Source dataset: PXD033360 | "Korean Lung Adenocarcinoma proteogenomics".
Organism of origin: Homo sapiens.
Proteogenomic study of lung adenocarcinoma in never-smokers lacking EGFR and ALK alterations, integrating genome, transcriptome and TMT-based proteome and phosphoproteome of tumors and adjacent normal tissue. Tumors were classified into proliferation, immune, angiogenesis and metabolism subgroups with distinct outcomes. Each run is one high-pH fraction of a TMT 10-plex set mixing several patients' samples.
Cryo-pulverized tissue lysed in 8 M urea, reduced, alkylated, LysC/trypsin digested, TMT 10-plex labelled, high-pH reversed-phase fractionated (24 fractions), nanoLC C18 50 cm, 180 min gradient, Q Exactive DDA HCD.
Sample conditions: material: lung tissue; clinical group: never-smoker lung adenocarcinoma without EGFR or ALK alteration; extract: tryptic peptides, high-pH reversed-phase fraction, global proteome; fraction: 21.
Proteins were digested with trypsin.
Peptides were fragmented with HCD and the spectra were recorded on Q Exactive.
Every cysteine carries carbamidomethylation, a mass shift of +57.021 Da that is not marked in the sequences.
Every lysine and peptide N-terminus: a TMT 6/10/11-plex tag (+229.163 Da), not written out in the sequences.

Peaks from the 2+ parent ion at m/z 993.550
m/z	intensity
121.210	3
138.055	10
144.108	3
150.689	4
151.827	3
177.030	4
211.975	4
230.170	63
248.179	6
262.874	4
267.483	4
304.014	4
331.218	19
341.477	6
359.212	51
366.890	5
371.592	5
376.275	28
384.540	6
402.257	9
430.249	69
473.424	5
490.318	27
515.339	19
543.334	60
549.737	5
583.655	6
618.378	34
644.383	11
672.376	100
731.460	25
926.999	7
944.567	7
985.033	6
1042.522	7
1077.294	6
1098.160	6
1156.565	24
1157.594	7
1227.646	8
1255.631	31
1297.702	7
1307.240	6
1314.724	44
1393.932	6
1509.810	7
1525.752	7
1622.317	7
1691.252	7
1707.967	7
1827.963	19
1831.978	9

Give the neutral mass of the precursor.
1985.085 Da, found by subtracting 1.00728 from the m/z and multiplying the difference by 2.

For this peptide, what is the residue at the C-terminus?
Residue: lysine (K).

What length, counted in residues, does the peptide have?
Length: 14 residues.

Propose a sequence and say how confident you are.
  EALEPSGENVIQNK (prob. 99%)

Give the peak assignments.
| m/z | ion |
|---|---|
| 376.28 | y1 |
| 490.32 | y2 |
| 618.38 | y3 |
| 731.46 | y4 |
| 944.57 | y6 |
| 1314.72 | y10 |
| 359.21 | b1 |
| 430.25 | b2 |
| 543.33 | b3 |
| 672.38 | b4 |
| 1042.52 | b8 |
| 1156.57 | b9 |
| 1255.63 | b10 |
| 1297.70 | y10-NH3 |
| 331.22 | a1 |
| 402.26 | a2 |
| 515.34 | a3 |
| 644.38 | a4 |
| 1227.65 | a10 |
| 985.03 | p-NH3^2 |
| 230.17 | tag ion |

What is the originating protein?
Erlin-1 (ERLIN1, O75477), residues 331 to 344.

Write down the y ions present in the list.
y1, y2, y3, y4, y6 and y10.

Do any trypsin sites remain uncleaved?
None.

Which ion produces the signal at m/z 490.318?
Peak m/z 490.318 -> y2: the last 2 residues (NK), charge 1+.